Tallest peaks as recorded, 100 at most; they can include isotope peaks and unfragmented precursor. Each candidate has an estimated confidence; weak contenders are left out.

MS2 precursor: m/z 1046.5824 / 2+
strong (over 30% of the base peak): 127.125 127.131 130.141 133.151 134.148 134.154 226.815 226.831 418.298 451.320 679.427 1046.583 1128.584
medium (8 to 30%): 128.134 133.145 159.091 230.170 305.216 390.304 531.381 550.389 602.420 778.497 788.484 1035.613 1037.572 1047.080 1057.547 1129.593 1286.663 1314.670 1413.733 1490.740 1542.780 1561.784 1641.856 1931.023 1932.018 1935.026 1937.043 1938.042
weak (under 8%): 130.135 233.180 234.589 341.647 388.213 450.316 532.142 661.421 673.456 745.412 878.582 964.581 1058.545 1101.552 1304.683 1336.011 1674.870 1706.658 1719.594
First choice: [TMTpro]-IIAADN[Ammonia-loss]GDAWVEVK[TMTpro]
Certainty: 0.70
Other possibilities: none
Measured neutral mass: 2091.150 Da
Peak assignments:
y1	451.320
y2	550.389
y3	679.427
y4	778.497
y5	964.581
y6	1035.613
y9	1304.683
y11	1490.740
y12	1561.784
y13	1674.870
b1	418.298
b2	531.381
b3	602.420
b4	673.456
b5	788.484
b8	1057.547
b9	1128.584
b10	1314.670
b11	1413.733
b12	1542.780
b13	1641.856
y3-H2O	661.421
y9-H2O	1286.663
a1	390.304
prec-H2O^2+	1037.572
prec^2+	1046.583
imm. W	159.091
cleaved tag	305.216
reporter	127.125
reporter	127.131
reporter	128.134
reporter	130.135
reporter	130.141
reporter	133.145
reporter	133.151
reporter	134.148
reporter	134.154
prec^2+ 13C	1047.080
b8 13C	1058.545
b9 13C	1129.593

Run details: Digestion enzyme: trypsin. Note that the instrument was Orbitrap Fusion Lumos.